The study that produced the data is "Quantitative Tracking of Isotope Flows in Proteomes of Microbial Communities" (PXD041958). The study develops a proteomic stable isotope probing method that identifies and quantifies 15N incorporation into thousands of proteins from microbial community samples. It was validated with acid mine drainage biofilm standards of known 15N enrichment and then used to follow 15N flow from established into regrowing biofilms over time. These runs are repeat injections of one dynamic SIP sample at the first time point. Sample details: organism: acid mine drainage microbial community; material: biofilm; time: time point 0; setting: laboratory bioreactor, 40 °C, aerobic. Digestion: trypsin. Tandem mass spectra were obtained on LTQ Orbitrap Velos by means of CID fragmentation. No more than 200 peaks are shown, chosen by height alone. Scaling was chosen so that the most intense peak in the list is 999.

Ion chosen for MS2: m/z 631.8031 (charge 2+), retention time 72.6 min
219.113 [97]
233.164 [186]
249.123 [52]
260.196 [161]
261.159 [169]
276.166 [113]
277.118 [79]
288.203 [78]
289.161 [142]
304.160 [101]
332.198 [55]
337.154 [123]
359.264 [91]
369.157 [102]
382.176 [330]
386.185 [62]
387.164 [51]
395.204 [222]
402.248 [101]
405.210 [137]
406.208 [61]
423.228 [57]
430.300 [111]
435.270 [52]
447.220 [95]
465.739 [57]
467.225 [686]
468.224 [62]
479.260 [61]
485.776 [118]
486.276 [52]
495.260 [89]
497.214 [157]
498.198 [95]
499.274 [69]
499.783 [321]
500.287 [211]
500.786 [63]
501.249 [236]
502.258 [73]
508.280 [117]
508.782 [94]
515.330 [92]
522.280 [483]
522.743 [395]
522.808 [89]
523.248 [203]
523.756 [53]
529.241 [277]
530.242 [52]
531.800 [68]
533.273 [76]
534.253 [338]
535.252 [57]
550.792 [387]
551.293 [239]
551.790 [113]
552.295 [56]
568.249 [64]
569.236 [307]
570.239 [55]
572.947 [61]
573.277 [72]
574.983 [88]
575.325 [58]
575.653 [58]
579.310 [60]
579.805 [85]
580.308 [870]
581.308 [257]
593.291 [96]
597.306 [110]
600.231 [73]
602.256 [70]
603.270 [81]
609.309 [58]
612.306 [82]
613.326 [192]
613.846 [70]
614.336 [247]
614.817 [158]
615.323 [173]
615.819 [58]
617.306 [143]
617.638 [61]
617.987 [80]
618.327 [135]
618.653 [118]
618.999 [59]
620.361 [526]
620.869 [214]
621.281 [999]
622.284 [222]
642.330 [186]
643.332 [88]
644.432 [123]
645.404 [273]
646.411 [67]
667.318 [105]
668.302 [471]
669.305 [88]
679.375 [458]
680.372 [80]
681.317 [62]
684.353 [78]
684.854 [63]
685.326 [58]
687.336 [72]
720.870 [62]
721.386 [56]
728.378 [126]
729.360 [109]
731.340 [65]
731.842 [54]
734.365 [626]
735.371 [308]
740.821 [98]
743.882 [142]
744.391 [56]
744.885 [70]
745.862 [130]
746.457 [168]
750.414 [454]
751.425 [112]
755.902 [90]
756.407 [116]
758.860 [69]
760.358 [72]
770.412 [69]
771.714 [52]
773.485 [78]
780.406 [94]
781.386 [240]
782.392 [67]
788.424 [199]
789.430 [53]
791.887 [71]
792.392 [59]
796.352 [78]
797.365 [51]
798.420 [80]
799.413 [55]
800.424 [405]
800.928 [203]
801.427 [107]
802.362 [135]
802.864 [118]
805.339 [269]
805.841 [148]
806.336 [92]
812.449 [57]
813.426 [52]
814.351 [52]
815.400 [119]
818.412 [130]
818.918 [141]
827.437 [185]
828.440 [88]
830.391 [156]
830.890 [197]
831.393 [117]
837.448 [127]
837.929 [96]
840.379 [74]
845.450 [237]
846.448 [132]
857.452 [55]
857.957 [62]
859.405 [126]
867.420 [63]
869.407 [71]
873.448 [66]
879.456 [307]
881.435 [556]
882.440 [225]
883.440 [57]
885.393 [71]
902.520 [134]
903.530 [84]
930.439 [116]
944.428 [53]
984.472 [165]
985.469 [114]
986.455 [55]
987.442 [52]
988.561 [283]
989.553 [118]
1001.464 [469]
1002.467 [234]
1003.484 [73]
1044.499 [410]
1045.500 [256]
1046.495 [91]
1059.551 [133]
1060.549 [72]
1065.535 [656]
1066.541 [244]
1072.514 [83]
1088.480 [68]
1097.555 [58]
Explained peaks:
ion	m/z
b2	219.11
y2	276.17
b3	382.18
y3	405.21
internal AYFL	495.26
a4	501.25
y8(2+)	522.74
y8(2+)+i	523.25
b4	529.24
b4+i	530.24
y4	534.25
y4+i	535.25
y5-H2O	603.27
a5	614.34
y5	621.28
y5+i	622.28
b5	642.33
b5+i	643.33
b6	729.36
y6	734.37
y6+i	735.37
b7-H2O	840.38
y7	881.44
y7+i	882.44
y7+2i	883.44
b8	987.44
y8	1044.50
y8+i	1045.50
y8+2i	1046.50
b9	1088.48
Peptide candidates: {"FAYFLSEETR": "confident, 99%"}
Modifications: none; Molecular formula: C59H83N13O18; Theoretical neutral mass: 1261.5979 Da; Error: -5.0 ppm; Matched intensity: 23%; Bonds covered: 8 of 9; Order not shown by the fragments: F1-A2